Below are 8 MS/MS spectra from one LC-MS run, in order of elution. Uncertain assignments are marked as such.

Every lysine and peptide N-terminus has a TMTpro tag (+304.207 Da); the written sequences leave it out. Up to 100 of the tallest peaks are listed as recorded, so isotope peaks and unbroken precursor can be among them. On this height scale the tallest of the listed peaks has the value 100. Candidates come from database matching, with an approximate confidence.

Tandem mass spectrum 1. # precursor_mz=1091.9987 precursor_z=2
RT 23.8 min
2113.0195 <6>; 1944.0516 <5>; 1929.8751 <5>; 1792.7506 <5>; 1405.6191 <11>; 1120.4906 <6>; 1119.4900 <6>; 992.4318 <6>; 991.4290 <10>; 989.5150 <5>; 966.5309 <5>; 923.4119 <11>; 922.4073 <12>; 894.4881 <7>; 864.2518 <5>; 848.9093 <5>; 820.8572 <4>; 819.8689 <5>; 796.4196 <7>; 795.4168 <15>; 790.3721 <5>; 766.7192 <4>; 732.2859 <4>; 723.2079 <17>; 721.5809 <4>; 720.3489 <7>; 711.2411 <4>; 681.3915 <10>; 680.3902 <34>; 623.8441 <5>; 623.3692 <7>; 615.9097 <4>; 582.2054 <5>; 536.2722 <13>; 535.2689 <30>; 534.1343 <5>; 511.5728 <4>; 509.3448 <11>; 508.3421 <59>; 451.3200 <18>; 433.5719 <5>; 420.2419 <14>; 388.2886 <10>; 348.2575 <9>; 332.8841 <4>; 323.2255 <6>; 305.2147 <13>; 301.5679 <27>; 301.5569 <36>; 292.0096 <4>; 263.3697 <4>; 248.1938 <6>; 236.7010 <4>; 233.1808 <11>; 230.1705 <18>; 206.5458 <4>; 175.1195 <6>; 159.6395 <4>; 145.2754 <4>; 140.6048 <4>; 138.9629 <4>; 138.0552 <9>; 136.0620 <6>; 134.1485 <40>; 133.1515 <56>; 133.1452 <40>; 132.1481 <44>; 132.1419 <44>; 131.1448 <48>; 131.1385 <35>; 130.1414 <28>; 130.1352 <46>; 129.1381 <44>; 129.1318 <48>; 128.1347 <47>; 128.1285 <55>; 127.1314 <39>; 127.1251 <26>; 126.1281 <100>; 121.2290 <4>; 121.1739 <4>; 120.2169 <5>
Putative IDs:
1. DDGQSDS(+79.97)QAVDGDGK with an M+1 precursor, 98%
Calculated monoisotopic mass: 2180.9720 Da; Organism: Mus musculus; Observed mass: 2181.983 Da (M+1 peak)
What each peak is: 126.1281 -> tag reporter | 127.1251 -> tag reporter | 127.1314 -> tag reporter | 128.1285 -> tag reporter | 128.1347 -> tag reporter | 129.1318 -> tag reporter | 129.1381 -> tag reporter | 130.1352 -> tag reporter | 130.1414 -> tag reporter | 131.1385 -> tag reporter | 131.1448 -> tag reporter | 132.1419 -> tag reporter | 132.1481 -> tag reporter | 133.1452 -> tag reporter | 133.1515 -> tag reporter | 134.1485 -> tag reporter | 305.2147 -> intact tag | 420.2419 -> b1 | 451.3200 -> y1 | 508.3421 -> y2 | 509.3448 -> y2 iso1 | 535.2689 -> b2 | 536.2722 -> b2 iso1 | 623.3692 -> y3 | 680.3902 -> y4 | 681.3915 -> y4 iso1 | 720.3489 -> b4 | 795.4168 -> y5 | 796.4196 -> y5 iso1 | 894.4881 -> y6 | 922.4073 -> b6 | 923.4119 -> b6 iso1 | 991.4290 -> b7-98 | 992.4318 -> b7-98 iso1 | 1119.4900 -> b8-98 | 1120.4906 -> b8-98 iso1

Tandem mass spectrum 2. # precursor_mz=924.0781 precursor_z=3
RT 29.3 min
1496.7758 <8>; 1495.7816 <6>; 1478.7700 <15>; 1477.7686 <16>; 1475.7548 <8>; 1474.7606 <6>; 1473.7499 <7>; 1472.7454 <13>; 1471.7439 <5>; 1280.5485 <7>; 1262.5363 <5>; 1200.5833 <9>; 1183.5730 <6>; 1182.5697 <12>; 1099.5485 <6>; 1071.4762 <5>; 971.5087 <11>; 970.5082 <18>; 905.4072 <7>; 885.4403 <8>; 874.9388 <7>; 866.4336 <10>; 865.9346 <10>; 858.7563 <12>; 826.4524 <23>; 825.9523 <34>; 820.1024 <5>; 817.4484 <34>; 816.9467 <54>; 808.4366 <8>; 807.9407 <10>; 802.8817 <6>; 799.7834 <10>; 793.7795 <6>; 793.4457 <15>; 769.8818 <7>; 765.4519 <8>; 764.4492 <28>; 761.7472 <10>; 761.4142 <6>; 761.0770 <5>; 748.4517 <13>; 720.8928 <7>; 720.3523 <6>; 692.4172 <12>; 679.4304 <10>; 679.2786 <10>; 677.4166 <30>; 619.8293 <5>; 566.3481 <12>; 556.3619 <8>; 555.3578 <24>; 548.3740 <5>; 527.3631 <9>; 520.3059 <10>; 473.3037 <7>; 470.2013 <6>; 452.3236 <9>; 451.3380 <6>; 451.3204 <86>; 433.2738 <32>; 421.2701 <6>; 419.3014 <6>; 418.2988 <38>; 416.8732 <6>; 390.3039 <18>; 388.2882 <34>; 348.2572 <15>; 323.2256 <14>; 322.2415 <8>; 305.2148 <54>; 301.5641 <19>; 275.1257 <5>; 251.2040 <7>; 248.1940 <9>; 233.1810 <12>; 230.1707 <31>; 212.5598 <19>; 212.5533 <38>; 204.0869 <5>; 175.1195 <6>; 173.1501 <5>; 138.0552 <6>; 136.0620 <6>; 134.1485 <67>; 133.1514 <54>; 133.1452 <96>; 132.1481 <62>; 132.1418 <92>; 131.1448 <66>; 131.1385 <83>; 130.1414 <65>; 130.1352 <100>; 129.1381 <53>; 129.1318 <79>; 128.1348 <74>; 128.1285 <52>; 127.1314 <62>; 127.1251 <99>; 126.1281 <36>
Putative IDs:
1. LHHYDERS(+79.97)DGES(+79.97)DSPEK with an M+1 precursor, 90%
Calculated monoisotopic mass: 2768.1977 Da; Organism: Mus musculus; Observed mass: 2769.212 Da (M+1 peak)
What each peak is: 126.1281 -> tag reporter | 127.1251 -> tag reporter | 127.1314 -> tag reporter | 128.1285 -> tag reporter | 128.1348 -> tag reporter | 129.1318 -> tag reporter | 129.1381 -> tag reporter | 130.1352 -> tag reporter | 130.1414 -> tag reporter | 131.1385 -> tag reporter | 131.1448 -> tag reporter | 132.1418 -> tag reporter | 132.1481 -> tag reporter | 133.1452 -> tag reporter | 133.1514 -> tag reporter | 134.1485 -> tag reporter | 305.2148 -> intact tag | 390.3039 -> a1 | 418.2988 -> b1 | 419.3014 -> b1 iso1 | 451.3204 -> y1 | 452.3236 -> y1 iso1 | 527.3631 -> a2 | 555.3578 -> b2 | 556.3619 -> b2 iso1 | 677.4166 -> y3 | 692.4172 -> b3 | 720.3523 -> b9-98^2+ | 764.4492 -> y4 | 765.4519 -> y4 iso1 | 970.5082 -> b5 | 971.5087 -> b5 iso1 | 1099.5485 -> b6

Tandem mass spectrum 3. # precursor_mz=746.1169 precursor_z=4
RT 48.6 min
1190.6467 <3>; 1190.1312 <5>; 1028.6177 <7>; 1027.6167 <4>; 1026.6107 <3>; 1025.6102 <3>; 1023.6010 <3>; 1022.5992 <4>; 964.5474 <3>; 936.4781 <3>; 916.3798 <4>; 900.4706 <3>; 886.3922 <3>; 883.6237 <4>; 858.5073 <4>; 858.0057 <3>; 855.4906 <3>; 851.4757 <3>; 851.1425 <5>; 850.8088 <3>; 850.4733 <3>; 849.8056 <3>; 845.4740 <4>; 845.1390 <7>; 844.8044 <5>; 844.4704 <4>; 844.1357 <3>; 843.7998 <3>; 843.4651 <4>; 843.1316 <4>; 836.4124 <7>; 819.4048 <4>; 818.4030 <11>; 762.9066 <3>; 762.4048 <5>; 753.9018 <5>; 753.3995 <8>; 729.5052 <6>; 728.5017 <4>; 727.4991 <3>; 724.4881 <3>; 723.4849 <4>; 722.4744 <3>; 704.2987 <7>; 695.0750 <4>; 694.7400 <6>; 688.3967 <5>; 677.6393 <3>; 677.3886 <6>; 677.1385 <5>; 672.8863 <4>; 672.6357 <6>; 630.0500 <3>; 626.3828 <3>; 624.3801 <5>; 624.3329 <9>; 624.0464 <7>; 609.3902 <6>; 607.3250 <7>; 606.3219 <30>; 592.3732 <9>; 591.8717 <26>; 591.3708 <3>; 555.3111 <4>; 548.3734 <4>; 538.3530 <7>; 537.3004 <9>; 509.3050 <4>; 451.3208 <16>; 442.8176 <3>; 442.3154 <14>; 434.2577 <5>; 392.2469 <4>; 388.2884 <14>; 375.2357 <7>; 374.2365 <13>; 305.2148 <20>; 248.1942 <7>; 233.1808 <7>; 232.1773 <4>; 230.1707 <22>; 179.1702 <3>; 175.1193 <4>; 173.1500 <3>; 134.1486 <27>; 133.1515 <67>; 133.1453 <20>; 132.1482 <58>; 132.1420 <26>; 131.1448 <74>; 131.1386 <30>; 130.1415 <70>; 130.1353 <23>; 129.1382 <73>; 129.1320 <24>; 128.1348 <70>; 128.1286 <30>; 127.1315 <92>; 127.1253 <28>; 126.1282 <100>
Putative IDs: no confident match
Observed mass: 2980.438 Da

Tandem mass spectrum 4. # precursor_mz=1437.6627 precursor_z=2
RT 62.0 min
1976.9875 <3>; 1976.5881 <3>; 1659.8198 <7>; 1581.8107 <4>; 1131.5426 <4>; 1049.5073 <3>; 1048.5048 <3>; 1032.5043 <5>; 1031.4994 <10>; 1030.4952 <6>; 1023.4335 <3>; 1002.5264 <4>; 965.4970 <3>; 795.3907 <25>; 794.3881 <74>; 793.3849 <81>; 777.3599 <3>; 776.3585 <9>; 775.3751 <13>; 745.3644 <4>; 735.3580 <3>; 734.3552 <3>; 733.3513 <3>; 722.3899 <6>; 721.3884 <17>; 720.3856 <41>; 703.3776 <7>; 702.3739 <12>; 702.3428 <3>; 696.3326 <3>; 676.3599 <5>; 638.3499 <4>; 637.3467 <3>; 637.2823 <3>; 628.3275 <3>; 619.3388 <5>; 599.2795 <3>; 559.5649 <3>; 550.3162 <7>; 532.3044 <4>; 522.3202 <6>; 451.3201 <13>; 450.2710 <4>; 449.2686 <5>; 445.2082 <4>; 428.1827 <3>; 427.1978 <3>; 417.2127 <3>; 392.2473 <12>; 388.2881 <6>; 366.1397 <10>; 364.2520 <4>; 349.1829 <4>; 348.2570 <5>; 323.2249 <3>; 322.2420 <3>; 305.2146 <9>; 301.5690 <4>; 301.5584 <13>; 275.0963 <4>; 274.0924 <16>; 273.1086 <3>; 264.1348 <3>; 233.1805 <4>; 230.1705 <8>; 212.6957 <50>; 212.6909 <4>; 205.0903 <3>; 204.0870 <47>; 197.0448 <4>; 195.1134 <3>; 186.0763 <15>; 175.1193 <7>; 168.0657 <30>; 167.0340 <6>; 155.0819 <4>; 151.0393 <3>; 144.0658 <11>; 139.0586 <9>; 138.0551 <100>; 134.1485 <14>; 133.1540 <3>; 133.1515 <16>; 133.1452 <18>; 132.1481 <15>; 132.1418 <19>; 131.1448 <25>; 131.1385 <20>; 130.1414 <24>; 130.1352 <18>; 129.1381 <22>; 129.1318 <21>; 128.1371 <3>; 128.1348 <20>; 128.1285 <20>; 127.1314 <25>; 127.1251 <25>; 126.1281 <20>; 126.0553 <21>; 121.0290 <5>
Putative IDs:
1. SGTST(+79.97)PTTPGSTAIT(+79.97)PGTPPSYSSR with an M+2 precursor, 55%
2. SGTST(+79.97)PTTPGSTAITPGT(+79.97)PPSYSSR with an M+2 precursor, 15%
3. SGTSTPTT(+79.97)PGSTAIT(+79.97)PGTPPSYSSR with an M+2 precursor, 10%
Positional isomers that this scan does not fully resolve.
Observed mass: 2873.311 Da (M+2 peak)
What each peak is, assuming the first: 126.1281 -> tag reporter | 127.1251 -> tag reporter | 127.1314 -> tag reporter | 128.1285 -> tag reporter | 128.1348 -> tag reporter | 128.1371 -> tag reporter | 129.1318 -> tag reporter | 129.1381 -> tag reporter | 130.1352 -> tag reporter | 130.1414 -> tag reporter | 131.1385 -> tag reporter | 131.1448 -> tag reporter | 132.1418 -> tag reporter | 132.1481 -> tag reporter | 133.1452 -> tag reporter | 133.1515 -> tag reporter | 133.1540 -> tag reporter | 134.1485 -> tag reporter | 175.1193 -> y1 | 305.2146 -> intact tag | 349.1829 -> y3 | 364.2520 -> a1 | 392.2473 -> b1 | 445.2082 -> int. PPSY | 449.2686 -> b2 | 522.3202 -> a3 | 532.3044 -> b3-18 | 550.3162 -> b3 | 599.2795 -> y5 | 619.3388 -> b4-18 | 637.3467 -> b4 | 638.3499 -> b4 iso1 | 696.3326 -> y6 | 720.3856 -> b5-98 | 721.3884 -> b5-98 iso1 | 722.3899 -> b5-98 iso2 | 775.3751 -> y7-18 | 776.3585 -> y7-17 | 777.3599 -> y7-17 iso1 | 793.3849 -> y7 | 794.3881 -> y7 iso1 | 795.3907 -> y7 iso2 | 1030.4952 -> y10-18 | 1031.4994 -> y10-18 iso1 | 1032.5043 -> y10-18 iso2 | 1048.5048 -> y10 | 1049.5073 -> y10 iso1 | 1131.5426 -> y11-98

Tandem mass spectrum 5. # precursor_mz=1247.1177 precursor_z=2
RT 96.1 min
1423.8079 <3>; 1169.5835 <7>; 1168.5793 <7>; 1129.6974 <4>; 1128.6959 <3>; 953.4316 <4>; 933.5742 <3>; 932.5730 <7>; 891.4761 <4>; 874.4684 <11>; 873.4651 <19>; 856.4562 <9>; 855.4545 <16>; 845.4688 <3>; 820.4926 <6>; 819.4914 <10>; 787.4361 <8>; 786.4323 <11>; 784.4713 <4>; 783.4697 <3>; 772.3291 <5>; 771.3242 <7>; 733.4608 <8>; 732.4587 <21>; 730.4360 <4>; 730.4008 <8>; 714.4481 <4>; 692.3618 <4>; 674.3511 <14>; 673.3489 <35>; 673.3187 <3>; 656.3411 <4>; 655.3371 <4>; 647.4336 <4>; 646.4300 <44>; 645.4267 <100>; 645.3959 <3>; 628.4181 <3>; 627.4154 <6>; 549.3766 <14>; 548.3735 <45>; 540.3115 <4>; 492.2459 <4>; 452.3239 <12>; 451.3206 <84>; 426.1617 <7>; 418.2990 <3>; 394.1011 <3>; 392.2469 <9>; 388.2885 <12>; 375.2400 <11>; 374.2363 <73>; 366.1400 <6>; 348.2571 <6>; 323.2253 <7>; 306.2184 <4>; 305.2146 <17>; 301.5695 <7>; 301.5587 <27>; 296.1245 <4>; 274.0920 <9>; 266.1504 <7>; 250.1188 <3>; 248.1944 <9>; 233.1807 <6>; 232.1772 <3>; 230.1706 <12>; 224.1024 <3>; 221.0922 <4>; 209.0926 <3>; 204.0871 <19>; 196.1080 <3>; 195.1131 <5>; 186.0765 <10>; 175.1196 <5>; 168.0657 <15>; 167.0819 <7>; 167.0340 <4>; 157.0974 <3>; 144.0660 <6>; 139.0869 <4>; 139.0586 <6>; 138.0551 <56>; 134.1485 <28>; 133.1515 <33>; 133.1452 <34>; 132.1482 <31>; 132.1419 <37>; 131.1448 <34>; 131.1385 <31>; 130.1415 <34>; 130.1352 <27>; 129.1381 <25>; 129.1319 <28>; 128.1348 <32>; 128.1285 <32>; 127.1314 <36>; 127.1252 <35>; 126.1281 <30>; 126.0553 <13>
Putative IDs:
1. S(+79.97)PSDLSPES(+79.97)PVLSSPPK with an M+1 precursor, 70%
2. SPS(+79.97)DLSPES(+79.97)PVLSSPPK with an M+1 precursor, 30%
Positional isomers that this scan does not fully resolve.
Observed mass: 2492.221 Da (M+1 peak)
What each peak is, assuming the first: 126.1281 -> tag reporter | 127.1252 -> tag reporter | 127.1314 -> tag reporter | 128.1285 -> tag reporter | 128.1348 -> tag reporter | 129.1319 -> tag reporter | 129.1381 -> tag reporter | 130.1352 -> tag reporter | 130.1415 -> tag reporter | 131.1385 -> tag reporter | 131.1448 -> tag reporter | 132.1419 -> tag reporter | 132.1482 -> tag reporter | 133.1452 -> tag reporter | 133.1515 -> tag reporter | 134.1485 -> tag reporter | 195.1131 -> int. PP | 305.2146 -> intact tag | 306.2184 -> intact tag iso1 | 394.1011 -> int. PES(+79.97) | 451.3206 -> y1 | 452.3239 -> y1 iso1 | 548.3735 -> y2 | 549.3766 -> y2 iso1 | 627.4154 -> y3-18 | 628.4181 -> y3-18 iso1 | 645.4267 -> y3 | 646.4300 -> y3 iso1 | 647.4336 -> y3 iso2 | 673.3489 -> b4-98 | 674.3511 -> b4-98 iso1 | 714.4481 -> y4-18 | 732.4587 -> y4 | 733.4608 -> y4 iso1 | 771.3242 -> b4 | 772.3291 -> b4 iso1 | 786.4323 -> b5-98 | 787.4361 -> b5-98 iso1 | 819.4914 -> y5 | 820.4926 -> y5 iso1 | 873.4651 -> b6-98 | 874.4684 -> b6-98 iso1 | 932.5730 -> y6 | 933.5742 -> y6 iso1 | 953.4316 -> b6-18 | 1128.6959 -> y8 | 1129.6974 -> y8 iso1 | 1423.8079 -> y11-98

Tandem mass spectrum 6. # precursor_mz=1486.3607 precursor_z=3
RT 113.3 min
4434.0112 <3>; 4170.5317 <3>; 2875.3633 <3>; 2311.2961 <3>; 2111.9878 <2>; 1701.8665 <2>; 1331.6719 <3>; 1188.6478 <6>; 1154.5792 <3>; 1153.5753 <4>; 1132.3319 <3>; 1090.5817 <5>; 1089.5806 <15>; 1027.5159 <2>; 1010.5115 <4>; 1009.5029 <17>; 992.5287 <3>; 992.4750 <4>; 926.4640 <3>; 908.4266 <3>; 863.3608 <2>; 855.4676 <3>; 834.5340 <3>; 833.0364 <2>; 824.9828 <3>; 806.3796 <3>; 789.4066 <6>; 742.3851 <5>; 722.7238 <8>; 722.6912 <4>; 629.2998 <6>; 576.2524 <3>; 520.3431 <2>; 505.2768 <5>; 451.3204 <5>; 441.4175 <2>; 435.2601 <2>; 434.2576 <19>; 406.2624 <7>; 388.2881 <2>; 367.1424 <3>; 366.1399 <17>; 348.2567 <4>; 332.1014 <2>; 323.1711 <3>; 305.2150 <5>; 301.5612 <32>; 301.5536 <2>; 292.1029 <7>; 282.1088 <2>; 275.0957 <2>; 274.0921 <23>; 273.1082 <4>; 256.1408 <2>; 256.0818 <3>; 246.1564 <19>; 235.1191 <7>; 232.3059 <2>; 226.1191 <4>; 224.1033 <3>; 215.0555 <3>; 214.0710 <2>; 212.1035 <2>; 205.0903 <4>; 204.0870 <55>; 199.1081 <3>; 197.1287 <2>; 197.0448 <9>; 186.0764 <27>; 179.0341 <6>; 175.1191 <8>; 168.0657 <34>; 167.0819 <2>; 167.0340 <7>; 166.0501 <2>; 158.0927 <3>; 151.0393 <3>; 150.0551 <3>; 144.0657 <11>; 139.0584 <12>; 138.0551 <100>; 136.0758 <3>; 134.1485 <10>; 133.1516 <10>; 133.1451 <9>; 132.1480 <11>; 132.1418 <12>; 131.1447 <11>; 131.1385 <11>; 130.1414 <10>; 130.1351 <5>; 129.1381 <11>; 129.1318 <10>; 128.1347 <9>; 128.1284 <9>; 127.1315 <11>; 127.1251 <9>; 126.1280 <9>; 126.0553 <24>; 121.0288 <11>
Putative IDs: no peptide assigned
Observed mass: 4456.060 Da

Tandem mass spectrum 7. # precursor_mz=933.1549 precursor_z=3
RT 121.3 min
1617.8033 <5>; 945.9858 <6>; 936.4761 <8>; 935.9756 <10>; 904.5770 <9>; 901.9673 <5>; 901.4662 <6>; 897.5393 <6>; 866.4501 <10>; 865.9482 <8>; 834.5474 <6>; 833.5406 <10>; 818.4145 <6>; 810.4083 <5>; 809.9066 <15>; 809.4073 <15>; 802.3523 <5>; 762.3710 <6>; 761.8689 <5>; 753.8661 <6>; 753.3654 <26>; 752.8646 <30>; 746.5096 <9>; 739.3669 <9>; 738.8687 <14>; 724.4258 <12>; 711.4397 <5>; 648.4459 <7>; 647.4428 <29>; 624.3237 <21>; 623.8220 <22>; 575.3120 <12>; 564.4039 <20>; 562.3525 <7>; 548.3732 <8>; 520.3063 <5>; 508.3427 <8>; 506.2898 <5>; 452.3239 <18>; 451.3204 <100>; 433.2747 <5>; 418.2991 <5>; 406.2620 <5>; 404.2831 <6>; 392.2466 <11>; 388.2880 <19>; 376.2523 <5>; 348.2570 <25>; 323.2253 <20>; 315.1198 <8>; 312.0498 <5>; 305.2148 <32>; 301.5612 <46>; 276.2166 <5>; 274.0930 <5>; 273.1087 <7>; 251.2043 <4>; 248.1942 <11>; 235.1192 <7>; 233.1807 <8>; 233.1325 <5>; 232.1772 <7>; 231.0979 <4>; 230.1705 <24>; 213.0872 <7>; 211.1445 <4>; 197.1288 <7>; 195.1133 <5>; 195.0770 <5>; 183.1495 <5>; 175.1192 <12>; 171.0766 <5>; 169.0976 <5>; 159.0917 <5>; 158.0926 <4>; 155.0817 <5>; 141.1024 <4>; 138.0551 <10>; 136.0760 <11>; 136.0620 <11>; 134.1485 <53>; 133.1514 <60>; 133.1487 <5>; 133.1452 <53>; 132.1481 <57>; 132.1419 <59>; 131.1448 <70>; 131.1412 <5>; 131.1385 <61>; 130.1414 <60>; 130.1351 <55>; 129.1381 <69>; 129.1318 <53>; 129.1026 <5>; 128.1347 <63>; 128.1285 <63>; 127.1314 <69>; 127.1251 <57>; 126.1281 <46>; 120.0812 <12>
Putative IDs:
1. SNS(+79.97)GRELTDEEILASVM(+15.99)IK with an M+1 precursor, 60%
2. SNSGRELT(+79.97)DEEILASVM(+15.99)IK with an M+1 precursor, 15%
Positional isomers that this scan does not fully resolve.
Observed mass: 2796.443 Da (M+1 peak)
What each peak is, assuming the first: 126.1281 -> tag reporter | 127.1251 -> tag reporter | 127.1314 -> tag reporter | 128.1285 -> tag reporter | 128.1347 -> tag reporter | 129.1318 -> tag reporter | 129.1381 -> tag reporter | 130.1351 -> tag reporter | 130.1414 -> tag reporter | 131.1385 -> tag reporter | 131.1412 -> tag reporter | 131.1448 -> tag reporter | 132.1419 -> tag reporter | 132.1481 -> tag reporter | 133.1452 -> tag reporter | 133.1487 -> tag reporter | 133.1514 -> tag reporter | 134.1485 -> tag reporter | 305.2148 -> intact tag | 392.2466 -> b1 | 451.3204 -> y1 | 452.3239 -> y1 iso1 | 506.2898 -> b2 | 564.4039 -> y2 | 575.3120 -> b3-98 | 623.8220 -> b9-98^2+ | 624.3237 -> b9-98^2+ iso1 | 647.4428 -> y3-64 | 648.4459 -> y3-64 iso1 | 711.4397 -> y3 | 746.5096 -> y4-64 | 752.8646 -> b11-98^2+ | 753.3654 -> b11-98^2+ iso1 | 753.8661 -> b11-98^2+ iso2 | 809.4073 -> b12-98^2+ | 809.9066 -> b12-98^2+ iso1 | 810.4083 -> b12-98^2+ iso2 | 833.5406 -> y5-64 | 834.5474 -> y5-64 iso1 | 865.9482 -> b13-98^2+ | 866.4501 -> b13-98^2+ iso1 | 897.5393 -> y5 | 901.4662 -> b14-98^2+ | 901.9673 -> b14-98^2+ iso1 | 904.5770 -> y6-64 | 1617.8033 -> b12-98

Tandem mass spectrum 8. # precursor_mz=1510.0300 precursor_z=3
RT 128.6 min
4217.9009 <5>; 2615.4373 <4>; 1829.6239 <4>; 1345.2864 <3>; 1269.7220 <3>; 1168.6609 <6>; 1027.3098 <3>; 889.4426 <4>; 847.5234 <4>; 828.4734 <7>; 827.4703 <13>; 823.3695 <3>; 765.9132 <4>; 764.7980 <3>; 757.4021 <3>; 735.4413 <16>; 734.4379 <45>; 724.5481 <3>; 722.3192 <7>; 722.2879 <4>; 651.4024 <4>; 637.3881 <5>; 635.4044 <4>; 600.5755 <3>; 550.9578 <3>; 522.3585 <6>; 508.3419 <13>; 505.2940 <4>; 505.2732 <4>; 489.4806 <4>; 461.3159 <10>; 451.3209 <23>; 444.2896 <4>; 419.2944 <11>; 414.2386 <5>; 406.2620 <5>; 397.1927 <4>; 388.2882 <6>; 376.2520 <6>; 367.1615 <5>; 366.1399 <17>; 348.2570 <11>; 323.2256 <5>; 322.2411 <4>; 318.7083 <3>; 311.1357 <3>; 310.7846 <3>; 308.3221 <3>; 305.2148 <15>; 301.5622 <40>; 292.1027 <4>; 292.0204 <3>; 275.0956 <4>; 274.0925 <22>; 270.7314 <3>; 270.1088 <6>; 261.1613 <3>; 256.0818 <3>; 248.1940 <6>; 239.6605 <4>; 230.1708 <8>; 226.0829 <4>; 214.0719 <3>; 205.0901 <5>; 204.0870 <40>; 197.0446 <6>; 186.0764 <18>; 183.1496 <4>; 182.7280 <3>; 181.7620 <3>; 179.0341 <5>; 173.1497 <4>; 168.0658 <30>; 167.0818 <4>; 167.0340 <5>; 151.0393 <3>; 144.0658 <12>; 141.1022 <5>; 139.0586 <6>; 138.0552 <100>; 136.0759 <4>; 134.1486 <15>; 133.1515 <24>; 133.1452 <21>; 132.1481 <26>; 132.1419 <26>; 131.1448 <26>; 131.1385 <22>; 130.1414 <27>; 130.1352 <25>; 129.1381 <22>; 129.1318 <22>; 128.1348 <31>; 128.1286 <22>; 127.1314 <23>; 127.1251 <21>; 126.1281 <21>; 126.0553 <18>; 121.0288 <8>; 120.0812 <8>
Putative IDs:
1. RPPGDVLETFNFLENADDS(+79.97)DEEENDM(+15.99)IEGIPEGK with an M+2 precursor, 50%
2. RPPGDVLETFNFLENADDS(+79.97)DEEEN(+0.98)DM(+15.99)IEGIPEGK with an M+1 precursor, 20%
3. RPPGDVLETFNFLEN(+0.98)ADDS(+79.97)DEEENDM(+15.99)IEGIPEGK with an M+1 precursor, 20%
Either deamidation, or the instrument picked a heavier isotope.
Organism: Mus musculus; Observed mass: 4527.068 Da (M+2 peak)
What each peak is, assuming the first: 120.0812 -> imm F | 126.1281 -> tag reporter | 127.1251 -> tag reporter | 127.1314 -> tag reporter | 128.1286 -> tag reporter | 128.1348 -> tag reporter | 129.1318 -> tag reporter | 129.1381 -> tag reporter | 130.1352 -> tag reporter | 130.1414 -> tag reporter | 131.1385 -> tag reporter | 131.1448 -> tag reporter | 132.1419 -> tag reporter | 132.1481 -> tag reporter | 133.1452 -> tag reporter | 133.1515 -> tag reporter | 134.1486 -> tag reporter | 270.1088 -> int. PGD | 305.2148 -> intact tag | 367.1615 -> int. PPGD | 414.2386 -> b5^2+ | 451.3209 -> y1 | 461.3159 -> b1 | 508.3419 -> y2 | 637.3881 -> y3 | 734.4379 -> y4 | 735.4413 -> y4 iso1 | 757.4021 -> b11-17^2+ | 765.9132 -> b11^2+ | 827.4703 -> b5 | 828.4734 -> b5 iso1 | 847.5234 -> y5 | 1168.6609 -> b8 | 1269.7220 -> b9

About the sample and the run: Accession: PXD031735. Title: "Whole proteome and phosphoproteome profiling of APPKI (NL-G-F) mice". The material is from Mus musculus. Recorded for this sample: material: brain. Digestion was done with trypsin. Acquired on Q Exactive HF with HCD.